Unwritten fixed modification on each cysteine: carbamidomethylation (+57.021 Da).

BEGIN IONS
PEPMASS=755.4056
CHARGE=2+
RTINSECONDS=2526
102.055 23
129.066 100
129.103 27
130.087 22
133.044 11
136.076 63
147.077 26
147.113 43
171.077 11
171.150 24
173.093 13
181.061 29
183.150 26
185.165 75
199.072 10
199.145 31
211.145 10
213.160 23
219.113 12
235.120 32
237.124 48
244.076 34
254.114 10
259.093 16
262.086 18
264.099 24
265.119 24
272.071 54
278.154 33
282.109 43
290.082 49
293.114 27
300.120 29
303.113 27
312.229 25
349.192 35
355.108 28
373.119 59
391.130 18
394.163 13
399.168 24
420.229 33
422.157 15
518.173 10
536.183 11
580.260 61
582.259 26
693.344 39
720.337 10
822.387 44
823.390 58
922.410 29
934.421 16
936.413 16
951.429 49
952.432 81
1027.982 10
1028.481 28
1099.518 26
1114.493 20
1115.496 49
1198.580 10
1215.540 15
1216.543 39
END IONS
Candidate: VVLVAGENGVYAYR
Confidence: probable, 90%
Modified residues: none
Monoisotopic mass: 1508.7987 Da
Matched intensity: 12%
Backbone bonds with an ion: 4 of 13
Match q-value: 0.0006
Measured neutral mass: 1508.797 Da
Residues whose order the peaks leave open: G6-R14
Assignments: {"y(9)+": 1028.481, "y(10)+": 1099.518, "y(11)+": 1198.580, "b(2)+": 199.145, "b(3)+": 312.229, "a(2)+": 171.150, "Imm-E": 102.055, "Imm-Y": 136.076}

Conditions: Recorded for this sample: organism: mouse cecal microbiota; treatment: 100% U-13C glucose labelling; medium: deoxygenated M9 medium with 0.3 g/L sodium thioglycolate; setting: anaerobic incubation. Cleaved with trypsin. The fragmentation method was HCD, and the measurements were made on Orbitrap Fusion Lumos.